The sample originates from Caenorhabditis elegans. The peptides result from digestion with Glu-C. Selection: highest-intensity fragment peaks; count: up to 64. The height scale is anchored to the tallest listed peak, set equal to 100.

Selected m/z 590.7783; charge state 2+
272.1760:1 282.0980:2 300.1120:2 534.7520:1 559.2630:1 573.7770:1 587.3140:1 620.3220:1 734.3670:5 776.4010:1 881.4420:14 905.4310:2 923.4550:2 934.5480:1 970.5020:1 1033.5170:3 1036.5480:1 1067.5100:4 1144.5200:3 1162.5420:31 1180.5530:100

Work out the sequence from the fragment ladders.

The precursor ion (m/z 590.7783, charge 2+) has a neutral mass of 1179.542 Da.

y ladder, read from the C-terminal end, beginning with water plus a proton (19.018):
y 620.3220: +601.3042 = residues not identified by this step
y 734.3670: +114.0450 = N
y 881.4420: +147.0750 = F
y 1067.5100: +186.0680 = W
Mass difference, last y ion to MH+: 113.04 = A with the terminal +42.01

Starting from a proton (1.007), the b series reads from the N-terminus:
b 905.4310: +904.4237 = residues not identified by this step
b 1033.5170: +128.0860 = K
From the last b ion to the whole peptide (MH+, less water): 129.02 = E

Between the cleavages of b 905.4310 and y 620.3220, by the precursor mass: 344.20 = residues not identified by this step

Putting the steps together: [Acetyl]-AWFN(344.20 Da)KE. This is not a full sequence.

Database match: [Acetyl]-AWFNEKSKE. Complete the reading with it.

The gap of 344.20 is EKS, calculated 344.170.
The peptide's calculated mass is 1179.556 Da.

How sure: strong, 85%
Fragment annotation: 620.3220: y5, 734.3670: y6, 881.4420: y7, 905.4310: b7, 1033.5170: b8, 1067.5100: y8